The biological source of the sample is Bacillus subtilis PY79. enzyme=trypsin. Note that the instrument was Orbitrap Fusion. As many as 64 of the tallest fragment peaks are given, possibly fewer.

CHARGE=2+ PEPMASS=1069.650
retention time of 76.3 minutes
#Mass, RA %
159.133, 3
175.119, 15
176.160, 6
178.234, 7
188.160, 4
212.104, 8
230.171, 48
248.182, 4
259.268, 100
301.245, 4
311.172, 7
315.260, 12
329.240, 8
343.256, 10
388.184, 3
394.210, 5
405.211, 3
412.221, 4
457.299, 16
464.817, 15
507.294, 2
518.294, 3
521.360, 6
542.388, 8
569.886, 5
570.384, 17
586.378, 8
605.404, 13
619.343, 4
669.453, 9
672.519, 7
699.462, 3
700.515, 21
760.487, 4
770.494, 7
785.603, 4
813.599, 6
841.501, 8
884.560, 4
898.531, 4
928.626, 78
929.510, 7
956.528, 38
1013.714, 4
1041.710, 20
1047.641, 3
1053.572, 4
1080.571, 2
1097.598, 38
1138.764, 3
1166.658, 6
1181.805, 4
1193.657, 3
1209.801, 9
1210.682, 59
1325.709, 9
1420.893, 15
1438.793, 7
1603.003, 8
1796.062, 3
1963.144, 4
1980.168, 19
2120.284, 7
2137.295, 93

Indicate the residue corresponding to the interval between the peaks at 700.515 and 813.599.
Observed 113.084, residue mass 113.084, matched to leucine or isoleucine (L/I).

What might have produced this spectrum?
(tmt)-IK(tmt)IDIPAPNVTITER
Probability: 0.99

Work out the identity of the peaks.
m/z 928.626: b4
m/z 1210.682: y11
m/z 230.171: cleaved tag
m/z 1097.598: y10
m/z 700.515: b2
m/z 1041.710: b5
m/z 175.119: y1
m/z 1420.893: b9
m/z 605.404: b7++
m/z 315.260: a1
m/z 343.256: b1
m/z 1209.801: b7
m/z 1325.709: y12
m/z 586.378: internal K(tmt)ID
m/z 1603.003: b11-H2O
m/z 212.104: internal PN
m/z 1438.793: y13
m/z 311.172: internal PNV
m/z 929.510: y8
m/z 672.519: a2
m/z 813.599: b3
m/z 1013.714: a5
m/z 898.531: y14++
m/z 1181.805: a7
m/z 785.603: a3
m/z 412.221: internal PNVT
m/z 760.487: b10++
m/z 619.343: y5
m/z 405.211: y3
m/z 1193.657: y11-NH3
m/z 518.294: y4
m/z 1138.764: b6
m/z 699.462: internal K(tmt)IDI
m/z 388.184: y3-NH3
m/z 1796.062: y14
m/z 1080.571: y10-NH3

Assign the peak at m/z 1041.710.
m/z 1041.710, ion b5, the first 5 residues (IKIDI), charge 1+.